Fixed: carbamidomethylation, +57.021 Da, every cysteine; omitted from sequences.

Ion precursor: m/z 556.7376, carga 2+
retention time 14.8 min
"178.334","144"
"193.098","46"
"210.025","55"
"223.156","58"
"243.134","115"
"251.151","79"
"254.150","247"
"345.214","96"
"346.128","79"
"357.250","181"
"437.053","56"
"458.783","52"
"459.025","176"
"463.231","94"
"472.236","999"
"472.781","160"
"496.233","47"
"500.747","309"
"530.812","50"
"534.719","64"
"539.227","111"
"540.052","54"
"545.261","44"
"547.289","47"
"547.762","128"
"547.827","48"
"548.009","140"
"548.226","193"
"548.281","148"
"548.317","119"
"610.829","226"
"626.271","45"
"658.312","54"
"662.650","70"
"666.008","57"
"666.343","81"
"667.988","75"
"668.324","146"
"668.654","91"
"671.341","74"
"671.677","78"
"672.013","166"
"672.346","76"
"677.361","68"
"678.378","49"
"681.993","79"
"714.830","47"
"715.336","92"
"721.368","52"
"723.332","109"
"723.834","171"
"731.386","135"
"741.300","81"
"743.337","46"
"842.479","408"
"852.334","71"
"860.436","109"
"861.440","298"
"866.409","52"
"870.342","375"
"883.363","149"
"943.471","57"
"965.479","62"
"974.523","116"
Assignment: LEEDMHQPN (likely)
Observed mass: 1111.461 Da
Fragment matches:
"178.334","144" (n/a)
"193.098","46" (n/a)
"210.025","55" (n/a)
"223.156","58" (n/a)
"243.134","115" (b2)
"251.151","79" (n/a)
"254.150","247" (n/a)
"345.214","96" (n/a)
"346.128","79" (n/a)
"357.250","181" (n/a)
"437.053","56" (n/a)
"458.783","52" (n/a)
"459.025","176" (n/a)
"463.231","94" (n/a)
"472.236","999" (n/a)
"472.781","160" (n/a)
"496.233","47" (n/a)
"500.747","309" (n/a)
"530.812","50" (n/a)
"534.719","64" (n/a)
"539.227","111" (n/a)
"540.052","54" (n/a)
"545.261","44" (n/a)
"547.289","47" (n/a)
"547.762","128" (n/a)
"547.827","48" (n/a)
"548.009","140" (n/a)
"548.226","193" (p-NH3 2+)
"548.281","148" (n/a)
"548.317","119" (n/a)
"610.829","226" (n/a)
"626.271","45" (y5)
"658.312","54" (n/a)
"662.650","70" (n/a)
"666.008","57" (n/a)
"666.343","81" (n/a)
"667.988","75" (n/a)
"668.324","146" (n/a)
"668.654","91" (n/a)
"671.341","74" (n/a)
"671.677","78" (n/a)
"672.013","166" (n/a)
"672.346","76" (n/a)
"677.361","68" (n/a)
"678.378","49" (n/a)
"681.993","79" (n/a)
"714.830","47" (n/a)
"715.336","92" (n/a)
"721.368","52" (n/a)
"723.332","109" (n/a)
"723.834","171" (n/a)
"731.386","135" (n/a)
"741.300","81" (y6)
"743.337","46" (n/a)
"842.479","408" (n/a)
"852.334","71" (y7-H2O)
"860.436","109" (n/a)
"861.440","298" (n/a)
"866.409","52" (n/a)
"870.342","375" (y7)
"883.363","149" (b7)
"943.471","57" (n/a)
"965.479","62" (n/a)
"974.523","116" (n/a)

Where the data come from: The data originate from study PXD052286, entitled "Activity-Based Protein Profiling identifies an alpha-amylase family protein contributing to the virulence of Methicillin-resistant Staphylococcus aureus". The sample derives from Staphylococcus aureus. Conditions of this sample: strain: USA300 JE2; material: cells; medium: tryptic soy agar with 100 mM MgCl2; time: 24 h growth; extract: streptavidin enrichment of probe-labelled proteins. The protein sample was treated with trypsin for digestion. Fragmentation by CID; spectra measured on LTQ Orbitrap.